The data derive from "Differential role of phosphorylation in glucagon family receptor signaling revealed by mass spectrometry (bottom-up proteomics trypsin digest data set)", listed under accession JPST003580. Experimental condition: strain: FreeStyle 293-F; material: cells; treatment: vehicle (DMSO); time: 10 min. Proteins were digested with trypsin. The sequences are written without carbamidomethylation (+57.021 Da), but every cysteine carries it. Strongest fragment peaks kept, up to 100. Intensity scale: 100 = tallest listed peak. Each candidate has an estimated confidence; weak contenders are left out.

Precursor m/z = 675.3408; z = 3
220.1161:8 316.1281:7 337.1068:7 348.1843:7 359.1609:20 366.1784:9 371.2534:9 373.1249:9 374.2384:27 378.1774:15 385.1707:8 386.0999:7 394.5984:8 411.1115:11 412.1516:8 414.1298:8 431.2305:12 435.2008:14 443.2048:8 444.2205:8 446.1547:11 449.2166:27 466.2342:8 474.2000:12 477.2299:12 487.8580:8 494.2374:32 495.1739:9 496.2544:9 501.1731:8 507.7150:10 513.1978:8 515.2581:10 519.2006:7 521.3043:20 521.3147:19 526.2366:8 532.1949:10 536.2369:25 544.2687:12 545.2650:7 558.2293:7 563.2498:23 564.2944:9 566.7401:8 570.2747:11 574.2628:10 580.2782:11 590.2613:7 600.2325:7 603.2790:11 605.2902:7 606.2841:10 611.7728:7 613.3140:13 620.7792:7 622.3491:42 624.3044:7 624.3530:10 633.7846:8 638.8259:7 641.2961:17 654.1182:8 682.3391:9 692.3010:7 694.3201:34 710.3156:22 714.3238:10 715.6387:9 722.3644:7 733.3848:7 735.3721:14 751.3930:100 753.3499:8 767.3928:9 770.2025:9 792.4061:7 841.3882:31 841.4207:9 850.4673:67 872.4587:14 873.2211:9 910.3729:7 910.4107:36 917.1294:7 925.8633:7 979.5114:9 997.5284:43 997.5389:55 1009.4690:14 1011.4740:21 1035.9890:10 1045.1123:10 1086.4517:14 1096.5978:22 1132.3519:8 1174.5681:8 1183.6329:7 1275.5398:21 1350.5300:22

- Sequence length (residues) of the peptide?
  It contains 18 residues.

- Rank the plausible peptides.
  1. FAAFGFAESVFVETFVQK | very high

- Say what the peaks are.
  751.3930 -> y6 | 850.4673 -> y7 | 997.5389 -> y8 | 622.3491 -> y5 | 910.4107 -> b9-H2O | 494.2374 -> b5 | 841.3882 -> b8 | 374.2384 -> y3 | 1096.5978 -> y9 | 521.3043 -> y4 | 641.2961 -> b6 | 1009.4690 -> b10-H2O | 613.3140 -> a6 | 477.2299 -> int. FVET | 979.5114 -> y8-H2O | 1174.5681 -> b11 | 1183.6329 -> y10 | 733.3848 -> y6-H2O

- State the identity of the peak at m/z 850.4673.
  The peak at m/z 850.4673 is y7: the last 7 residues (VETFVQK), charge 1+.

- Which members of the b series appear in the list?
  b5, b6, b8 and b11.

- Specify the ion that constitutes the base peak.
  Identity of m/z 751.3930: y6 - the last 6 residues (ETFVQK), charge 1+.

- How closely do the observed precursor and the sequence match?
  Theory gives m/z 675.3436; the error is then -4.2 ppm.